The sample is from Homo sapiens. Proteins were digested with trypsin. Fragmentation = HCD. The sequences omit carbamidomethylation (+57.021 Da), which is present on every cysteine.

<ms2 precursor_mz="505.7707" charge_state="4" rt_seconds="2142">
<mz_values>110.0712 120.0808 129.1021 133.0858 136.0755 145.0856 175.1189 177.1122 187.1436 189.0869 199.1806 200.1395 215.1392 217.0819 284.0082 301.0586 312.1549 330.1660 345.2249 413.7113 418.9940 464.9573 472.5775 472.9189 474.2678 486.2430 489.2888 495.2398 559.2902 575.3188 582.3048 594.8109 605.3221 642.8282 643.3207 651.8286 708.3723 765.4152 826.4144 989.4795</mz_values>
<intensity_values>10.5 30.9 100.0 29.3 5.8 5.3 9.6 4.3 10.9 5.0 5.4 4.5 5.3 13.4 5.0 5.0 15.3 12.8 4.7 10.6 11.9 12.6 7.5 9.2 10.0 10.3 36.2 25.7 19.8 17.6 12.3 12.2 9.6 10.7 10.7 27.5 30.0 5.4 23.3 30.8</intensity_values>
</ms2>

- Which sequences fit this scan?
  - FKDTIINAKYGGHTEAVR | high, 99%

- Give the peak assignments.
  175.12: y_1 +R
345.22: y_3 +AV
474.27: y_4 +E
575.32: y_5 +T
826.41: y_8 +GGH
413.71: y_8++
989.48: y_9 +Y
495.24: y_9++
559.29: y_10++ +K
594.81: y_11++ +A
651.83: y_12++ +N
708.37: y_13++ +I
472.58: y_13+++
582.30: y_16+++ +DTI
605.32: b_5
486.24: y_9-H2O++
642.83: y_12-H2O++
643.32: y_12-NH3++
187.14: internal TI-CO
189.09: internal DT-CO
200.14: internal AK
215.14: internal TI
217.08: internal DT
312.15: internal DTI-H2O
330.17: internal DTI
110.07: imm(H)
120.08: imm(F)
136.08: imm(Y)